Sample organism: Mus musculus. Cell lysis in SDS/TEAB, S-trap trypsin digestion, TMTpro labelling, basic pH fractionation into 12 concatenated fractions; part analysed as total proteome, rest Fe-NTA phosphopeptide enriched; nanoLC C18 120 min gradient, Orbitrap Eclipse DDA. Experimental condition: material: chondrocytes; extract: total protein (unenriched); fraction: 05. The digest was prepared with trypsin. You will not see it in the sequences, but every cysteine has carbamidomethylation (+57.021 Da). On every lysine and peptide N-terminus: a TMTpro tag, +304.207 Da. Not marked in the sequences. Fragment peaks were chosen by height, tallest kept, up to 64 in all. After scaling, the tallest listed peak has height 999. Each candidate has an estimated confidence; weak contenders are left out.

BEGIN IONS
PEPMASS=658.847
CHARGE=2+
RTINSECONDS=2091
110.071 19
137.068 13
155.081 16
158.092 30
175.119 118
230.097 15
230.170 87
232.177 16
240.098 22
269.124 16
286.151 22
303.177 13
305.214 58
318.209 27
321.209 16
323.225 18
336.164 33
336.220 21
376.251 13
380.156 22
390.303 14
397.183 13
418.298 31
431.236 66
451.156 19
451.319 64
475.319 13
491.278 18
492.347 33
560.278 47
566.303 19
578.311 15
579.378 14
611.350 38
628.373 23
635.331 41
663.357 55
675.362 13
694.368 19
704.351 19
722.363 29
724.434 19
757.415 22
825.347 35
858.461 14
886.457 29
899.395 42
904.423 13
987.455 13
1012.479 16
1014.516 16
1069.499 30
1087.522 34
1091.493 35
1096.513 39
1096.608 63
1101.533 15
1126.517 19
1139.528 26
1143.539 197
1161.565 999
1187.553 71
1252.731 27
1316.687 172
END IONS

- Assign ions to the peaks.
  y_1+ (175.119), y_2+ (303.177), y_3+ (431.236), y_4+ (560.278), y_7+ (899.395), b_1+ (418.298), b_2+ (475.319), b_3+ (628.373), b_4+ (757.415), b_5+ (886.457), b_6+ (1014.516), y_1-NH3+ (158.092), y_2-NH3+ (286.151), y_6-NH3+ (825.347), a_1+ (390.303), a_5+ (858.461), prec+ (1316.687), imm(H) (110.071), tag ion (305.214)

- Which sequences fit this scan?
  #1 LGH[Oxidation]EEQQR [highly likely, 90%]

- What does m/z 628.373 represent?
  For m/z 628.373, the assignment is b_3+: the first 3 residues (LGH), charge 1+.

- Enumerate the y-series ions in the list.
  y1, y2, y3, y4 and y7.

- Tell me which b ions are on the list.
  b1, b2, b3, b4, b5 and b6.